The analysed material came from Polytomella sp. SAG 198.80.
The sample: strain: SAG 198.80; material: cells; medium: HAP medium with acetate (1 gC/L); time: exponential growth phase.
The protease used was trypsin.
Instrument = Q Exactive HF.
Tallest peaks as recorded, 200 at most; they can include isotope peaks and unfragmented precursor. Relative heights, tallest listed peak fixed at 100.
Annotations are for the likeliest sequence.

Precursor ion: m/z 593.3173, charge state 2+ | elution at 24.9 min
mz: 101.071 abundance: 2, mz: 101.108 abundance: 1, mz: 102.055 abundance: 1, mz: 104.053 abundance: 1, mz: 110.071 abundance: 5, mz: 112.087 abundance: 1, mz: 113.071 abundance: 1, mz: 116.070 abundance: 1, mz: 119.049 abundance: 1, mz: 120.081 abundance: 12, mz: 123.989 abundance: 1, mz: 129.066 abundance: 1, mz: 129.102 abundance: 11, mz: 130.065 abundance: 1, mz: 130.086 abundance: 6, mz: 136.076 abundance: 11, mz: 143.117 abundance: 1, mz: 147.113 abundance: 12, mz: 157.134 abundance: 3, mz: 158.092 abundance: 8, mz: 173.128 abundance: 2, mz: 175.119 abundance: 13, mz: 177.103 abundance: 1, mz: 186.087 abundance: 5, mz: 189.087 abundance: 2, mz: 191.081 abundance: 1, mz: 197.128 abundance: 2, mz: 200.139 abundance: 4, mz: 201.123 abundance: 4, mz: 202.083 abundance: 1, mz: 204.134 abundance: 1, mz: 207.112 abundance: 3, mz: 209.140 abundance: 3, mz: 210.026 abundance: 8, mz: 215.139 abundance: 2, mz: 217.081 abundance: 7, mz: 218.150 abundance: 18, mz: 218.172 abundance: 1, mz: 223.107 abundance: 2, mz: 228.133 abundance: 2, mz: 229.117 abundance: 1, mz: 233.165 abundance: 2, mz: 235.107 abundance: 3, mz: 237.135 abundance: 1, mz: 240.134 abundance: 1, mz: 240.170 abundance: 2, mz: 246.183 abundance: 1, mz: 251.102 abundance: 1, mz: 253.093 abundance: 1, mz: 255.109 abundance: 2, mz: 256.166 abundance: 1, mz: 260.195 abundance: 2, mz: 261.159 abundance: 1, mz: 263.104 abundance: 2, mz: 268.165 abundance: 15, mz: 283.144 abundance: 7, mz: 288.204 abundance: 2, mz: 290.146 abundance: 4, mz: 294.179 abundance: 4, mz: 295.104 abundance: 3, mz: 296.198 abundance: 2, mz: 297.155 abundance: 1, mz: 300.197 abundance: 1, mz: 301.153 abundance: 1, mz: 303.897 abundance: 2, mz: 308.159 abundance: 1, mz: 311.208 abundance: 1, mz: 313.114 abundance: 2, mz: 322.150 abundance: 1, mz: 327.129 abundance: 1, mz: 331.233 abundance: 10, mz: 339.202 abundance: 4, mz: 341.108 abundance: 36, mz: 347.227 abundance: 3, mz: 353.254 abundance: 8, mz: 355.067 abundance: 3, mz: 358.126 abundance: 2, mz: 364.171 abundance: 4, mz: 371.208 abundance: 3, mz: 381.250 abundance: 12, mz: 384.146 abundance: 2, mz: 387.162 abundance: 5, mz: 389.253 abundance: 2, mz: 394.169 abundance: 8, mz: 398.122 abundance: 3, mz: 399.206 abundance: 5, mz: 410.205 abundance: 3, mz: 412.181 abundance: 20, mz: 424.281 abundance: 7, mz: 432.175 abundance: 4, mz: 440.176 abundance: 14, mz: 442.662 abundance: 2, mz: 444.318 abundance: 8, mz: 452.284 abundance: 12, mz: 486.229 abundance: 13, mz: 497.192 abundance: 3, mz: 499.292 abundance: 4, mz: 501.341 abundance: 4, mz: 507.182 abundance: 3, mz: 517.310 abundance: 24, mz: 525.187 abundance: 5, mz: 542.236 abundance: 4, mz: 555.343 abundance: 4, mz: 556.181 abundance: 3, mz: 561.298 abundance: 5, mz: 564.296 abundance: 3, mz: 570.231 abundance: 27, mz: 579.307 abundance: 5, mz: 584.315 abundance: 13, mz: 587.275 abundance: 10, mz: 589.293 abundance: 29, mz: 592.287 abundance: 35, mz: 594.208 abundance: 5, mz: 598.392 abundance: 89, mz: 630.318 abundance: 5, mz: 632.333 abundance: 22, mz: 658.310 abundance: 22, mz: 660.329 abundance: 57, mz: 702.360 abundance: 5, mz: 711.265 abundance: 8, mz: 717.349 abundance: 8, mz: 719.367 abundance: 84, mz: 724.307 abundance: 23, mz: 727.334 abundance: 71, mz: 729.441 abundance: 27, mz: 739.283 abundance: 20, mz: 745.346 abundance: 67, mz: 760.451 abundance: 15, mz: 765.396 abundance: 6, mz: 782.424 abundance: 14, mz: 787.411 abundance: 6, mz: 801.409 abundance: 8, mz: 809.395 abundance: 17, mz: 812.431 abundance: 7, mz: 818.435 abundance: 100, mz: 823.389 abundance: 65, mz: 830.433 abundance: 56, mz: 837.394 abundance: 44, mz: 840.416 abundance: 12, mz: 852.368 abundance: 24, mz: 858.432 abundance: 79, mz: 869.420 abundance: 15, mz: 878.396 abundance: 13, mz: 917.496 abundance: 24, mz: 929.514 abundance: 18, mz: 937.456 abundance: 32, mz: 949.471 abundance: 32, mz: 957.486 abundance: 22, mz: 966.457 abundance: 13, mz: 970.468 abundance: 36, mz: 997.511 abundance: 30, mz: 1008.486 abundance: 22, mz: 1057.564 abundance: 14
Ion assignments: 147.11 y1 +K, 218.15 y2 +A, 331.23 y3 +I, 444.32 y4 +L, 501.34 y5 +G, 598.39 y6 +P, 1057.56 y11, 186.09 b2 +QG, 129.10 y1-H2O, 130.09 y1-NH3, 200.14 y2-H2O, 201.12 y2-NH3, 341.11 b4-NH3, 440.18 b5-NH3, 570.23 b6-H2O, 724.31 b8-H2O, 837.39 b9-H2O, 101.07 a1, 158.09 a2, 584.32 p-H2O++, 268.17 PGL internal, 381.25 PGLI internal, 399.21 MPGL internal, 452.28 PGLIA internal, 101.11 K immonium, 104.05 M immonium
Match: QGGDVMPGLIAK
Probability correct: 0.99
Chemical formula: C51H88N14O16S; Error: -1.9 ppm; Share of listed intensity explained: 22%; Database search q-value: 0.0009; Protein match: 4-hydroxy-3-methylbut-2-en-1-yl diphosphate synthase (ferredoxin), chloroplastic (PPAR00522_LOCUS323, A0A7S0ULX5); Location: 448-459; Order taken from the database: G3-M6
Further peaks fit a co-eluting peptide: RDDVTASLVVSDQTLR (3+), giving 175.12 y1, 288.20 y2, 387.16 b3, 389.25 y3, 486.23 b4, 517.31 y4, 587.28 b5, 632.33 y5, 719.37 y6, 745.35 b7, 818.44 y7, 858.43 b8